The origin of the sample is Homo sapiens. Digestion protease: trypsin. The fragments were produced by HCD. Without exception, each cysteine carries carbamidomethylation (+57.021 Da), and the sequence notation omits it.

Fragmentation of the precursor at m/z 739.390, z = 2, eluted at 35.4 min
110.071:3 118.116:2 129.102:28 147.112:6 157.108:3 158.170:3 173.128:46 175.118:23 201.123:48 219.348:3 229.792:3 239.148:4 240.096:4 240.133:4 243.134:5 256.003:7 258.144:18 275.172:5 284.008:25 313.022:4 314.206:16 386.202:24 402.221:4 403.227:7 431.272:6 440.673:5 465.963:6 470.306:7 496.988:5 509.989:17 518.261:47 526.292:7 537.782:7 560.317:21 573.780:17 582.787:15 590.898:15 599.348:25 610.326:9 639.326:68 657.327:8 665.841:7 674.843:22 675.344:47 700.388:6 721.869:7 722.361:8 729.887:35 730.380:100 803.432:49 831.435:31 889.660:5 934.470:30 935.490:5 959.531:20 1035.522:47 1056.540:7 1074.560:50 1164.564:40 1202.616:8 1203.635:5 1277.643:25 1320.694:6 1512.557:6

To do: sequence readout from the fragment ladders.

The 2+ precursor ion, m/z 739.390, has neutral mass 1476.765 Da.

y ladder as read from the C-terminus, with water plus a proton (19.018) as the base:
y1 175.118: +156.100 = R
y3 431.272: +256.154 = a gap that fits K + Q (order open)
y4 560.317: +129.045 = a mass that would fit E
y ion 934.470: +374.153 = a gap of unknown composition
y ion 1035.522: +101.052 = T
y ion 1164.564: +129.042 = E
y ion 1277.643: +113.079 = L/I
Between the last y ion and the whole peptide (MH+): 200.13 = a gap that fits L/I + S, or T + V (order open)

The b series is read from the N-terminus and starts from a proton (1.007):
b2 201.123: +200.116 = a gap that fits L/I + S, or T + V (order open)
b3 314.206: +113.083 = L/I
b ion 675.344: +361.138 = a gap of unknown composition
b ion 803.432: +128.088 = K

Given the precursor mass, the b ion at 675.344 and the y ion at 934.470 break bonds that are 131.03 apart: M
Given the precursor mass, the b ion at 803.432 and the y ion at 560.317 break bonds that are 115.03 apart: D

These steps get as far as (200.116 Da)LETMKD(129.045 Da)(256.154 Da)R, leaving the gaps open. Mass does not tell L from I, so L stands for either.

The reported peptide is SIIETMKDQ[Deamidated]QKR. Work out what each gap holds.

200.116: SI, 200.116 by calculation
129.045: Q[Deamidated], 129.043 by calculation
256.154: QK, 256.154 by calculation
The whole peptide comes to 1476.761 Da, against 1476.765 measured.

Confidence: high
Explained peaks:
- precursor-H2O 2+, 730.380
- y10 2+, 639.326
- b7, 803.432
- b2, 201.123
- b6, 675.344
- y8, 1035.522
- y8 2+, 518.261
- a2, 173.128
- y9, 1164.564
- y7, 934.470
- y10, 1277.643
- Q[Deamidated]QK internal, 386.202
- y1, 175.118
- y4, 560.317
- y9-H2O 2+, 573.780
- b3, 314.206
- y9 2+, 582.787
- b6-H2O, 657.327
- b5-H2O, 526.292
- y3, 431.272
- IE internal, 243.134
- b7 2+, 402.221
- y1-H2O, 157.108